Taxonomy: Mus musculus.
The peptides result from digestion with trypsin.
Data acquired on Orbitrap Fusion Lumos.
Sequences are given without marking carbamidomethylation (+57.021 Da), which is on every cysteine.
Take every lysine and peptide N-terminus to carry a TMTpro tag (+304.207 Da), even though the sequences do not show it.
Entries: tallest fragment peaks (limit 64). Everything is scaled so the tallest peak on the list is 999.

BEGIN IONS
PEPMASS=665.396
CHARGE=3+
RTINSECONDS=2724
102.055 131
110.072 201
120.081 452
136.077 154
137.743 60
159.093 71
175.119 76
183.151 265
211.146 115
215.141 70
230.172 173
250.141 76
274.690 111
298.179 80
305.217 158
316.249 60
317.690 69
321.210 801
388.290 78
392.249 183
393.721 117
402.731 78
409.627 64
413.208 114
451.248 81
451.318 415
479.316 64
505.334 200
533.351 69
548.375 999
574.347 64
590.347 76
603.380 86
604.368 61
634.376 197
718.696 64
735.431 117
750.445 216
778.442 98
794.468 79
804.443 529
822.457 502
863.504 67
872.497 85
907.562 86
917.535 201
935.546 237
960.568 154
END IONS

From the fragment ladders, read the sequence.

Given a precursor m/z of 665.396 and a charge of 3+, the neutral mass equals 1993.166 Da.

Starting from water plus a proton (19.018), the y series reads from the C-terminus:
y1 451.318: +432.300 = K(+304.21)
y2 548.375: +97.057 = P
y4 750.445: +202.070 = possibly A + M, or D + S (order not shown)
y6 960.568: +210.123 = possibly L/I + P (order not shown)
Final y -> MH+: 1033.61 = an open gap

The b series is read from the N-terminus and starts from a proton (1.007):
b1 392.249: +391.242 = S with the terminal +304.21
b2 505.334: +113.085 = L/I
b3 634.376: +129.042 = E
b4 735.431: +101.055 = T
b5 822.457: +87.026 = S
b6 935.546: +113.089 = L/I

Between the cleavages of b 935.546 and y 960.568, by the precursor mass: 99.07 = V

The steps fix SLETSLV(210.123 Da)(202.070 Da)PK, where a mass stands for residues that they leave open. Mass does not tell L from I, so L stands for either.

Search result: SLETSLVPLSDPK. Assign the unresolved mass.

PL accounts for the 210.123 gap (calc. 210.137).
SD accounts for the 202.070 gap (calc. 202.059).
The peptide's calculated mass is 1993.159 Da.

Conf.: almost certain, 99%
Fragment ions: 102.055 (imm E), 183.151 (internal PL-CO), 211.146 (internal PL), 274.690 (y2^2), 298.179 (internal PLS), 305.217 (whole tag), 392.249 (b1), 413.208 (internal PLSD), 451.318 (y1), 505.334 (b2), 548.375 (y2), 634.376 (b3), 735.431 (b4), 750.445 (y4), 804.443 (b5-H2O), 822.457 (b5), 863.504 (y5), 917.535 (b6-H2O), 935.546 (b6), 960.568 (y6)